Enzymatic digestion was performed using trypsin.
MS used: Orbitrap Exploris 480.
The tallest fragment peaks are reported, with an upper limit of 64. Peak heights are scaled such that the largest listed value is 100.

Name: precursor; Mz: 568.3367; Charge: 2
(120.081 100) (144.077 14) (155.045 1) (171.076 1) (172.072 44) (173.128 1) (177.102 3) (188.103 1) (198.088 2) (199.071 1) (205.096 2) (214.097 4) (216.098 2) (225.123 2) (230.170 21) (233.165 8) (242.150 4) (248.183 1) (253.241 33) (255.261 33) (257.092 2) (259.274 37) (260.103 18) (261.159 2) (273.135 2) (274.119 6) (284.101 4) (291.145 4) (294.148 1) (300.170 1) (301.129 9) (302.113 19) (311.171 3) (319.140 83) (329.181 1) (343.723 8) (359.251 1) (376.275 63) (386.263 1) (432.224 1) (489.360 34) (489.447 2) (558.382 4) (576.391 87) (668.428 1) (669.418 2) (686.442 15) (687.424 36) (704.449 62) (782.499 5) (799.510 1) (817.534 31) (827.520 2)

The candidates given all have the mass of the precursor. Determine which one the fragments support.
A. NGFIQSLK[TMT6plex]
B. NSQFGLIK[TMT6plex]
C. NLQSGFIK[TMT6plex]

A, sequence NGFIQSLK[TMT6plex]. Matching b and y ions: 8 for A, 2 for B and 2 for C.

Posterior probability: 0.99
Annotation: y1 = 376.275 | y2 = 489.360 | y3 = 576.391 | y4 = 704.449 | y5 = 817.534 | b2 = 172.072 | b3 = 319.140 | b4 = 432.224 | y1-NH3 = 359.251 | y3-H2O = 558.382 | y4-H2O = 686.442 | y4-NH3 = 687.424 | y4-H2O^2+ = 343.723 | b2-NH3 = 155.045 | b3-H2O = 301.129 | b3-NH3 = 302.113 | a2 = 144.077 | a3 = 291.145 | internal-GF-CO = 177.102 | internal-QS-CO = 188.103 | internal-QS-H2O = 198.088 | internal-GF = 205.096 | internal-QS = 216.098 | internal-FI-CO = 233.165 | internal-IQ = 242.150 | internal-FI = 261.159 | internal-IQS-H2O = 311.171 | internal-IQS = 329.181 | F immonium = 120.081 | whole tag = 230.170